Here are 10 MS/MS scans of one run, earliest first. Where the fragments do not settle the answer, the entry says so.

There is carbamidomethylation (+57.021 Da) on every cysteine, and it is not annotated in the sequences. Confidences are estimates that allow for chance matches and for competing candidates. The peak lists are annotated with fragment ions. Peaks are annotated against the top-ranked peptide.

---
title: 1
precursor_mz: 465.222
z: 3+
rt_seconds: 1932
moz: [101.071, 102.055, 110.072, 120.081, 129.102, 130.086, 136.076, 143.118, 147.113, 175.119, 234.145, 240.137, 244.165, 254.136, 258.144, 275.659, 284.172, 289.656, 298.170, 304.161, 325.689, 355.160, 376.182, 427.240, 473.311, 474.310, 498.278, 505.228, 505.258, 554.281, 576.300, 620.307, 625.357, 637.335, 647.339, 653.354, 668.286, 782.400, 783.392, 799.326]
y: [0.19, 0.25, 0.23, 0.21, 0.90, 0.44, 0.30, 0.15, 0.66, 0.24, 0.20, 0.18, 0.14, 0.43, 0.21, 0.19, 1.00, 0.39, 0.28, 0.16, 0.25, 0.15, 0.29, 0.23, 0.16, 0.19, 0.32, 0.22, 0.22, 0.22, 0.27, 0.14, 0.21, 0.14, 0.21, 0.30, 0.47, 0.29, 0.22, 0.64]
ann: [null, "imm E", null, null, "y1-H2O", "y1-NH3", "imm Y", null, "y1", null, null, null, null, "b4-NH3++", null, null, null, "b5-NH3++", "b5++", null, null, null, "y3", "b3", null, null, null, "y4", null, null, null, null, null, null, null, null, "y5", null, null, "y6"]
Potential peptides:
- (fo)-RKNPAMYENDK	55%
- RK(fo)NPAMYENDK	30%
These differ only in where the modification sits.
From protein: Cytochrome b-c1 complex subunit 8 (Uqcrq, Q9CQ69)
Taxon: Mus musculus

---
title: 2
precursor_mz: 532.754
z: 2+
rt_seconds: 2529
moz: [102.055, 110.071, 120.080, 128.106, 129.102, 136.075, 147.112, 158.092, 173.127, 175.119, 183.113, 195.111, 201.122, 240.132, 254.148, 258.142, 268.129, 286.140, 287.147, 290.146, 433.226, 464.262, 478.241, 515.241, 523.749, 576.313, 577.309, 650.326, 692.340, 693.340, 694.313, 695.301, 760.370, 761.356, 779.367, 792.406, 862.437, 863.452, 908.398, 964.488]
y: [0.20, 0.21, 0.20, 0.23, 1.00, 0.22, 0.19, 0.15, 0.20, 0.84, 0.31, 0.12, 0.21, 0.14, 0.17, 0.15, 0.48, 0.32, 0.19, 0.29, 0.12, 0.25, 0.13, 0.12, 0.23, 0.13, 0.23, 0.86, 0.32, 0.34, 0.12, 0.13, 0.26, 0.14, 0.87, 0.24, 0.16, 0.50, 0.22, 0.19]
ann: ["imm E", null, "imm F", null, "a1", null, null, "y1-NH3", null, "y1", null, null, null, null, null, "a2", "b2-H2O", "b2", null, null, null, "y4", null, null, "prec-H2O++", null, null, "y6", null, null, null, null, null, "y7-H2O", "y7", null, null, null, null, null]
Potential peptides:
- (fo)-KEEGEAFAR	45%
- K(fo)EEGEAFAR	35%
These differ only in where the modification sits.
From protein: Ras-related protein Rab-2A (Rab2a, P53994)
Taxon: Mus musculus

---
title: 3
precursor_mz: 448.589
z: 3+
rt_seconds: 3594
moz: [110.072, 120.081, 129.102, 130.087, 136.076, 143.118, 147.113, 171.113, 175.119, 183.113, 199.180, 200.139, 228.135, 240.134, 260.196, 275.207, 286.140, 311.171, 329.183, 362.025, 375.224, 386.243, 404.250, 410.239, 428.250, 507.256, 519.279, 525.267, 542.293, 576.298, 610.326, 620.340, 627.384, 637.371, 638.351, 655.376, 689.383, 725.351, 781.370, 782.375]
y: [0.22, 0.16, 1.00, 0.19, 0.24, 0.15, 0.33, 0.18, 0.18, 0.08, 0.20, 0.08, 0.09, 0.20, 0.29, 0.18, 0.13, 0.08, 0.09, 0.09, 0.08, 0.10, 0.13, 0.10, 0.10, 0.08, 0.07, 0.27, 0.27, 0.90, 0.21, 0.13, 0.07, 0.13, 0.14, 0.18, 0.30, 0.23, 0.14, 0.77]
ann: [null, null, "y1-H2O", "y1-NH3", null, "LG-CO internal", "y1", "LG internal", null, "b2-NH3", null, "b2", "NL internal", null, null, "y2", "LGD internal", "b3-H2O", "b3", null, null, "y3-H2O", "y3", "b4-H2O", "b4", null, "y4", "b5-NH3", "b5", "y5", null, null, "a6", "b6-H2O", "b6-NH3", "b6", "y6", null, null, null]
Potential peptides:
- KAT(fo)VNLLGDEKK	60%
- (fo)-KATVNLLGDEKK	25%
These differ only in where the modification sits.
From protein: Receptor expression-enhancing protein (Reep5, G3X8R0)
Taxon: Mus musculus

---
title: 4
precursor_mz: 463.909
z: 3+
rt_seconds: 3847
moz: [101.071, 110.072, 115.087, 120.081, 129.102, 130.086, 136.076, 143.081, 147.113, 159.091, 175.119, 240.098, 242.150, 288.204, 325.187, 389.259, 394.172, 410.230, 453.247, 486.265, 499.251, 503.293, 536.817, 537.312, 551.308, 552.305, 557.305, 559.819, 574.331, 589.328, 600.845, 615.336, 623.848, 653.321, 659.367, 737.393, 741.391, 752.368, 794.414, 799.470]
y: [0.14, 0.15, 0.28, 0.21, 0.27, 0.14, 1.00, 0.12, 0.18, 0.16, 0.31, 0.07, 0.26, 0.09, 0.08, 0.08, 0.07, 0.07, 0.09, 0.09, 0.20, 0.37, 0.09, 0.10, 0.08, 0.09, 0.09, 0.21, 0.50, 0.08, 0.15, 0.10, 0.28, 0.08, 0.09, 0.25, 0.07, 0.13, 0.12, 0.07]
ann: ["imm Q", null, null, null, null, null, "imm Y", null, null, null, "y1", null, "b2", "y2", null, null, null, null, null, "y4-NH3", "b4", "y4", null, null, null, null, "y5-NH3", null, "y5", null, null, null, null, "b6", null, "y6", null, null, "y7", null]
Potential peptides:
- IQT(fo)QPGYANTLR	50%
- (fo)-IQTQPGYANTLR	20%
These differ only in where the modification sits.

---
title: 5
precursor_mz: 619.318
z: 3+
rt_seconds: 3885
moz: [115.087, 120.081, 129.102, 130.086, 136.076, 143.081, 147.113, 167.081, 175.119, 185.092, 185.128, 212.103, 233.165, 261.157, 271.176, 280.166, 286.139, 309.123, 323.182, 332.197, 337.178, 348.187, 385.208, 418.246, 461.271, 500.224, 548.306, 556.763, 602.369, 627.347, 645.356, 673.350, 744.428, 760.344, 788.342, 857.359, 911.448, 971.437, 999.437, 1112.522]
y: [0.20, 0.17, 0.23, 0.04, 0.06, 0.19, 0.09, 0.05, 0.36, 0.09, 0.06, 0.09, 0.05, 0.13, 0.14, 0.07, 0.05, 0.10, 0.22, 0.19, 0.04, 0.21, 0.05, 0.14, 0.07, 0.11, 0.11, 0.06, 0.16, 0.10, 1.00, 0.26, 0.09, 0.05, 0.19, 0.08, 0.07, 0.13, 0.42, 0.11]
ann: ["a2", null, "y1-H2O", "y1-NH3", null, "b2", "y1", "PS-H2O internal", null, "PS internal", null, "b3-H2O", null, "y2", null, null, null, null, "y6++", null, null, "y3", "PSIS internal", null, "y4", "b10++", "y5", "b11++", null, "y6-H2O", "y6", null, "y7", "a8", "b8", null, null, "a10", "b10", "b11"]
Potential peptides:
- AASGT(fo)KEDPNLVPSISNK	60%
- AAS(fo)GTKEDPNLVPSISNK	20%
These differ only in where the modification sits.

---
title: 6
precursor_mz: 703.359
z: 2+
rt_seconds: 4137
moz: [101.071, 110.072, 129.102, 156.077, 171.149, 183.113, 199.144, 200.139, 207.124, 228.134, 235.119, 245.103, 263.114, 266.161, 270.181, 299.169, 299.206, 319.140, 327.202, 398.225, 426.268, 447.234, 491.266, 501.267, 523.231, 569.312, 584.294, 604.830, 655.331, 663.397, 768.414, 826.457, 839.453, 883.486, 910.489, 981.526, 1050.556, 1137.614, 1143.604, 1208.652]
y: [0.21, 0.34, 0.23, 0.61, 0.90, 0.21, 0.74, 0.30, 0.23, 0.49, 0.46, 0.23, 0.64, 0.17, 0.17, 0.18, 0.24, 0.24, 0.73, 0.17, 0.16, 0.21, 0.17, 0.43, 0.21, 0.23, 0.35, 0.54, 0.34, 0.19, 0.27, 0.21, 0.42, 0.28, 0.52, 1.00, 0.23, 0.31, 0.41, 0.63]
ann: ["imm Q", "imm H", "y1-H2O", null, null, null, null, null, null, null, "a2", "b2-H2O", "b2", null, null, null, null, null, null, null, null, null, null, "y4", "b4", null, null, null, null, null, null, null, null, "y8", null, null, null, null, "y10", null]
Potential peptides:
- (fo)-PHPYPALTPEQK	30%

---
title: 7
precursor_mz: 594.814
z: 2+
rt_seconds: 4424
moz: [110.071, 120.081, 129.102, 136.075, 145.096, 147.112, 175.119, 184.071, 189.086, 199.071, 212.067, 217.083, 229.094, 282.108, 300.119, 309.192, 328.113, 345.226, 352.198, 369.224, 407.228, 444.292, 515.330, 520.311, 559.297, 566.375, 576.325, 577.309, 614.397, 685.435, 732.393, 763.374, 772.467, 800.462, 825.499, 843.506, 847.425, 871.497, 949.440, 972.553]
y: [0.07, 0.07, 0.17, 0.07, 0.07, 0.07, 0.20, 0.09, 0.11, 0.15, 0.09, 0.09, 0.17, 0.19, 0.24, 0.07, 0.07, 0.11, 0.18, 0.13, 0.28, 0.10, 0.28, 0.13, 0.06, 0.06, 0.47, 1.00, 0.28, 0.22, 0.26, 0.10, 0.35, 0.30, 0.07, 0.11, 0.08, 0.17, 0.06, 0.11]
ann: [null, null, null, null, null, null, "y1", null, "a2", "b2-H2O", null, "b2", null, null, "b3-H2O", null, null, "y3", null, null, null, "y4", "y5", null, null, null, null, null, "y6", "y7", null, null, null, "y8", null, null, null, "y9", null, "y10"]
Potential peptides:
- DTTAS(fo)AVAVGLR	45%
- DTT(fo)ASAVAVGLR	40%
These differ only in where the modification sits.
From protein: Trifunctional enzyme subunit alpha, mitochondrial (Hadha, Q8BMS1)
Taxon: Mus musculus

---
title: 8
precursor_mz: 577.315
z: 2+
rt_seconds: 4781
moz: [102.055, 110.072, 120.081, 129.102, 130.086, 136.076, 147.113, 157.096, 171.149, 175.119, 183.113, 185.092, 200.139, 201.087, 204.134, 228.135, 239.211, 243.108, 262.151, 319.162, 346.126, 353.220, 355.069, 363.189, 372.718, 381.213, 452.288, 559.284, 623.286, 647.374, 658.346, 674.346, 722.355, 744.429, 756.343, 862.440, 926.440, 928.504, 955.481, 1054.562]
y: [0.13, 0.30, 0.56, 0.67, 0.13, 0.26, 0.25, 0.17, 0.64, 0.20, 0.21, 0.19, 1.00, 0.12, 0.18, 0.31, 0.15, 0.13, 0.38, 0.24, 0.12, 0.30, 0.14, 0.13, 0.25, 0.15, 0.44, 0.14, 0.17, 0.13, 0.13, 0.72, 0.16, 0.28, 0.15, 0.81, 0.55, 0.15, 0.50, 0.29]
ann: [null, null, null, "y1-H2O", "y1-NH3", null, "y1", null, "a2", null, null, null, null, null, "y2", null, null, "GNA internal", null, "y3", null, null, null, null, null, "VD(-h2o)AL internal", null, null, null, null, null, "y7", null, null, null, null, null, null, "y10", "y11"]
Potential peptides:
- VVD(-h2o)ALGNAIDGK	85%
From protein: ATP synthase F(1) complex subunit alpha, mitochondrial (Atp5f1a, Q03265)
Taxon: Mus musculus
Stretches of unproven order: D3-L5, G6-I9

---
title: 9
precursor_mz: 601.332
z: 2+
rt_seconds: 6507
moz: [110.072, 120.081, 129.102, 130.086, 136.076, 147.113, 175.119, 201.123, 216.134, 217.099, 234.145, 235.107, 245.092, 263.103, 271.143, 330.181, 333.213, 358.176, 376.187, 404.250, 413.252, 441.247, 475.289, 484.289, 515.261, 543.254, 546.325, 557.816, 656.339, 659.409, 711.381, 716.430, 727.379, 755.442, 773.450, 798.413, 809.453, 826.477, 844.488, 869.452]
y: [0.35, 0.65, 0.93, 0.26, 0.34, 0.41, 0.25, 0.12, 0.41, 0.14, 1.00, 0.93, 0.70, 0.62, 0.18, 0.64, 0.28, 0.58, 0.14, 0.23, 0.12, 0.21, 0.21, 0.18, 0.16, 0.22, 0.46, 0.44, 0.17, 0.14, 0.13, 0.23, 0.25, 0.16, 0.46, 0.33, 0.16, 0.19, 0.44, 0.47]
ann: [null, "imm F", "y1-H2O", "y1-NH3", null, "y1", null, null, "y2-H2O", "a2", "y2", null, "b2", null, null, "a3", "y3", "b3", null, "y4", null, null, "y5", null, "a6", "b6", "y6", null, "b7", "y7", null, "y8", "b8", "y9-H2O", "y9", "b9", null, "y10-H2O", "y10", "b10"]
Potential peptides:
- D(-h2o)FLAGGIAAAVSK	85%
From protein: ADP/ATP translocase 1 (Slc25a4, P48962)
Taxon: Mus musculus
Stretches of unproven order: D1-F2

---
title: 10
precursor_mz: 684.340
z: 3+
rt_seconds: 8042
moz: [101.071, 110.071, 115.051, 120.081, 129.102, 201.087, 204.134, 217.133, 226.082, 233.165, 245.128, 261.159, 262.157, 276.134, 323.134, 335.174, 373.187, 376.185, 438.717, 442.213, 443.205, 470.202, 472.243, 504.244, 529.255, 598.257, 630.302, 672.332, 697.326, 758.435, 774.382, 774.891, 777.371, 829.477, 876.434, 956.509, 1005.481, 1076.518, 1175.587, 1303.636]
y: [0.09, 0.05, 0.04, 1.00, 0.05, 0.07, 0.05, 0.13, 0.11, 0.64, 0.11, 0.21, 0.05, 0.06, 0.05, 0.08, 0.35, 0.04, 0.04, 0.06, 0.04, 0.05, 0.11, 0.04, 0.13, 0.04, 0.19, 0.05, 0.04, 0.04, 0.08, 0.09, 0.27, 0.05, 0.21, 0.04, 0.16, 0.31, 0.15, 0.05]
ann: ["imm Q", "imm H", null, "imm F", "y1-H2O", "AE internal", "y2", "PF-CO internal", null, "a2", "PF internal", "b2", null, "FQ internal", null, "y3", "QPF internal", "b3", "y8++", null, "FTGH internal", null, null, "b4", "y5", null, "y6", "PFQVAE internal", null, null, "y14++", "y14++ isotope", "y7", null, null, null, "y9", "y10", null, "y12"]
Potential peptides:
- FLS(fo)QPFQVAEVFTGHMGK	85%
From protein: ATP synthase F(1) complex catalytic subunit beta, mitochondrial (Atp5f1b, P56480)
Taxon: Mus musculus
Stretches of unproven order: F1-L2, P5-F6, Q7-V8, G14-H15, G17-K18

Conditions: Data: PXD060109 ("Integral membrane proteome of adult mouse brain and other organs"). In terms of species, the sample is from Mus musculus. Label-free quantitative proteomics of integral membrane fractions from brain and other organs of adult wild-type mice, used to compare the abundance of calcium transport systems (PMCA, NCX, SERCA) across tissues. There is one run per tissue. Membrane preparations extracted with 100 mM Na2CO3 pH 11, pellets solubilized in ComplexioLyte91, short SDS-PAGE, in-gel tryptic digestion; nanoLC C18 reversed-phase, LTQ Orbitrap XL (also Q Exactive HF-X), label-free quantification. Sample conditions: genotype: wild type; material: heart; extract: integral membrane fraction (carbonate-extracted); time: adult. Peptides were generated by digestion with trypsin.